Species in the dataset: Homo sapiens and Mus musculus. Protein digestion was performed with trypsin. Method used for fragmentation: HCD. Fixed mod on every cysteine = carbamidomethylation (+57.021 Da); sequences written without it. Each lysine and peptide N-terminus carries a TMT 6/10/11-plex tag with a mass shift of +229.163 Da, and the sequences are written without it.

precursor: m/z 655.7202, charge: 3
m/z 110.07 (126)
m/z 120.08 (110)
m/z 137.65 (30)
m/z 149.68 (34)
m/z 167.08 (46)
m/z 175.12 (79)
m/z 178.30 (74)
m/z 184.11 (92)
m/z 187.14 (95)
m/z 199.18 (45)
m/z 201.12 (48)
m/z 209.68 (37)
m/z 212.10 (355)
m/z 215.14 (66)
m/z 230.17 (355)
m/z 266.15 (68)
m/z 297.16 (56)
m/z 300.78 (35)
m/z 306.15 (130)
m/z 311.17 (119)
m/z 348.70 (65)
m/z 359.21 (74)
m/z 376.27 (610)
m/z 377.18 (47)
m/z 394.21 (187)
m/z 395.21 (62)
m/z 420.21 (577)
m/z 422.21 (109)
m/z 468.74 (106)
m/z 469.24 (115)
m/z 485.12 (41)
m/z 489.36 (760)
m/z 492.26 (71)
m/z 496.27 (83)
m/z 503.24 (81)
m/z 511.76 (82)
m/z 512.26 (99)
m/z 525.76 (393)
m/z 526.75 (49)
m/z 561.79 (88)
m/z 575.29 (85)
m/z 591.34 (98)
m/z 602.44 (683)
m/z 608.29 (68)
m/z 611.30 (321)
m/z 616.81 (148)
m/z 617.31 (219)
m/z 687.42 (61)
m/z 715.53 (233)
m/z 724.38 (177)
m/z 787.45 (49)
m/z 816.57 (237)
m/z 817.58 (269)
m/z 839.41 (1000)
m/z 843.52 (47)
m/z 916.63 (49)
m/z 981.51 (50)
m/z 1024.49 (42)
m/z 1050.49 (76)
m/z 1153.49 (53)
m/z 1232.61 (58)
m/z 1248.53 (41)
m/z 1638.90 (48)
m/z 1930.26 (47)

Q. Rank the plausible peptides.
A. EHDLDPNVTIILK
Match confidence: near certain, 99%

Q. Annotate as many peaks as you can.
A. 376.27 -> y1, 489.36 -> y2, 602.44 -> y3, 715.53 -> y4, 816.57 -> y5, 359.21 -> b1, 496.27 -> b2, 611.30 -> b3, 306.15 -> b3++, 724.38 -> b4, 839.41 -> b5, 420.21 -> b5++, 468.74 -> b6++, 1050.49 -> b7, 525.76 -> b7++, 575.29 -> b8++, 1232.61 -> b9-H2O, 616.81 -> b9-H2O++, 184.11 -> PN-CO internal, 187.14 -> TI-CO internal, 201.12 -> VT internal, 212.10 -> PN internal, 215.14 -> TI internal, 311.17 -> PNV internal, 110.07 -> H immonium, 230.17 -> tag ion, 469.24 -> b6++ isotope, 617.31 -> b9-H2O++ isotope

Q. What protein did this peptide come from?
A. Ribosome-binding protein 1 (Rrbp1, Q99PL5, Mus musculus), residues 85 to 97.

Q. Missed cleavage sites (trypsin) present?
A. None.

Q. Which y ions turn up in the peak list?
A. y1, y2, y3, y4 and y5.